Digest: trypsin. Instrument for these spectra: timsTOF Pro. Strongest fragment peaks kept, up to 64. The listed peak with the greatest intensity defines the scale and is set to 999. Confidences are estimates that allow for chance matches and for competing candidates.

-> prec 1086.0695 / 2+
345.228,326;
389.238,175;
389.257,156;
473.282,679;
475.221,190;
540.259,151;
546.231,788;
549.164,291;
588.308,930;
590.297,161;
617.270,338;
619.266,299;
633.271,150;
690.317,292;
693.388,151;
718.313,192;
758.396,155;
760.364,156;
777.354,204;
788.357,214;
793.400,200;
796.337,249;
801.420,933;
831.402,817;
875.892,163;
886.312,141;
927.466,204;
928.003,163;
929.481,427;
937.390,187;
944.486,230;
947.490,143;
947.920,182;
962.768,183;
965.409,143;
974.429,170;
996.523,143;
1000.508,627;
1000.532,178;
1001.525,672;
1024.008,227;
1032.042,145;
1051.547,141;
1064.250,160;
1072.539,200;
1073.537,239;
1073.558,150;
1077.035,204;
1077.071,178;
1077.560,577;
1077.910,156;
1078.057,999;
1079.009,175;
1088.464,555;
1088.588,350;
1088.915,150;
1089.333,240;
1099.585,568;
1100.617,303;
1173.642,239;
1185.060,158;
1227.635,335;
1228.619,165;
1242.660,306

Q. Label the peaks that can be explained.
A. y3 +IGR = 345.228 | y4 +Q = 473.282 | y5 +D = 588.308 | y7 +NV = 801.420 | y8 +Q = 929.481 | y9 +A = 1000.508 | y10 +V = 1099.585 | y11 +Q = 1227.635 | b5 = 546.231 | b6 +A = 617.270 | b7 +T = 718.313 | b8 +L = 831.402 | b9 +L = 944.486 | b10 +Q = 1072.539 | b12 +VA = 1242.660 | b9-17 = 927.466 | precursor-18^2+ = 1077.071 | precursor-17^2+ = 1077.560 | b10 iso1 = 1073.537 | precursor-17^2+ iso1 = 1078.057

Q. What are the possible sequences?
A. KAAC(+57.02)DATLLQVAQNVDQIGR
Estimated confidence: 0.99

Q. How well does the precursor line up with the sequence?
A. theoretical_mz=1086.0655; error=+3.7 ppm.

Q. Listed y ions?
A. y3, y4, y5, y7, y8, y9, y10 and y11.

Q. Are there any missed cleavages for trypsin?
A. It contains 1, located after K1.